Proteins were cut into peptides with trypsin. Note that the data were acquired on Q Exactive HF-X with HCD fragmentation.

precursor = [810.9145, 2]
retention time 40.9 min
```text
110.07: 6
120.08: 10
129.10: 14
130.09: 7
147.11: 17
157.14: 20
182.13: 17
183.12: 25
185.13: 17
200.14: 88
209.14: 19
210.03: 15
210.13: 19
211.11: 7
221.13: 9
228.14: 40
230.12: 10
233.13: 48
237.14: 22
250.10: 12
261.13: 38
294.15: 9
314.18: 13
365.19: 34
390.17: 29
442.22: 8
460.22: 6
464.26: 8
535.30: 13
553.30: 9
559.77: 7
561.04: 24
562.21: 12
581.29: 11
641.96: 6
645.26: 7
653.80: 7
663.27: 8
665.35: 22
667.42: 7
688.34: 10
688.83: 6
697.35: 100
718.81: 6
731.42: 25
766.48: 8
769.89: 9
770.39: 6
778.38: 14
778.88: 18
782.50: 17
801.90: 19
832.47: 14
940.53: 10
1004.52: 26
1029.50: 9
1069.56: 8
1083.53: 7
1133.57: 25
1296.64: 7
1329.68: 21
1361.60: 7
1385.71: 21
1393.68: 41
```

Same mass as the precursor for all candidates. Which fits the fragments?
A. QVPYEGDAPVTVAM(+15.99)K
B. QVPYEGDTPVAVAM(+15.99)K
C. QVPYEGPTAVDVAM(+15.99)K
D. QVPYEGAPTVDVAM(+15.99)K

Option: B; peptide: QVPYEGDTPVAVAM(+15.99)K. How many b and y ions match? 10 for A, 12 for B, 9 for C and 9 for D.

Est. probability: 0.99
Matched peaks:
697.35	y13++
200.14	a2
233.13	internal PY-CO
1393.68	y13
228.14	b2
261.13	internal PY
365.19	y3
390.17	internal PYE
1004.52	y10
731.42	y7
1133.57	y11
665.35	y13-CH4SO++
1329.68	y13-CH4SO
210.13	b2-H2O
801.90	precursor-H2O++
147.11	y1
832.47	y8
129.10	y1-H2O
535.30	y5
940.53	y10-CH4SO
688.34	y13-H2O++
294.15	y2
1069.56	y11-CH4SO
464.26	y4
663.27	internal PYEGDT
211.11	b2-NH3
130.09	y1-NH3
667.42	y7-CH4SO
1296.64	y12
688.83	y13-NH3++